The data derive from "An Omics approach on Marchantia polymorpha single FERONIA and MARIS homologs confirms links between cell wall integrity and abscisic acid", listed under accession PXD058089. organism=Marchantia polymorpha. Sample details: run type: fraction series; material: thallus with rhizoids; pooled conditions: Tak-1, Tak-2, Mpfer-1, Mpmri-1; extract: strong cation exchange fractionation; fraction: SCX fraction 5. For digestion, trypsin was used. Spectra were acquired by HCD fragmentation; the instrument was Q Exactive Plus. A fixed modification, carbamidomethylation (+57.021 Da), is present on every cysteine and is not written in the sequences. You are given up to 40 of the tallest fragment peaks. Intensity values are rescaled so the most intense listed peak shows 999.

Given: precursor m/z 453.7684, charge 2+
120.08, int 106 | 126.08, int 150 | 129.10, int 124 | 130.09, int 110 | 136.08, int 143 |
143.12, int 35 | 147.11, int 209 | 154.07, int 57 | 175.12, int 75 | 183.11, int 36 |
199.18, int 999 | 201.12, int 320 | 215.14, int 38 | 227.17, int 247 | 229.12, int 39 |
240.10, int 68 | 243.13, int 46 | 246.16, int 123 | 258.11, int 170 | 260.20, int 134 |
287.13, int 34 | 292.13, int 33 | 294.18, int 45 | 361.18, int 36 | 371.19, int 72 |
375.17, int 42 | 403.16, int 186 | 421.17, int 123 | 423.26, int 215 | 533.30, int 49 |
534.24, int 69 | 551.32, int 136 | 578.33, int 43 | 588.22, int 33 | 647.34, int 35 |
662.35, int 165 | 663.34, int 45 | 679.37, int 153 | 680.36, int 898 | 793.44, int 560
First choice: LLEQYLK (near certain, 98%)
Modified residues: none | Molecular formula: C43H71N9O12 | Theoretical neutral mass: 905.5222 Da | Error: +0.0 ppm | Share of listed intensity explained: 77% | Bond coverage: 6 of 6 | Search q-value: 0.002 | Measured neutral mass: 905.522 Da
Matched peaks:
ion	m/z
y1-H2O	129.10
y1-NH3	130.09
imm. Y	136.08
y1	147.11
a2	199.18
int(LE-CO)	215.14
b2	227.17
int(EQ-H2O)	240.10
int(LE)	243.13
int(EQ)	258.11
y2	260.20
int(QY)	292.13
int(LEQ)	371.19
int(EQY-H2O)	403.16
int(EQY)	421.17
y3	423.26
y4-H2O	533.30
y4	551.32
b5	647.34
y5-H2O	662.35
y5	680.36
y6	793.44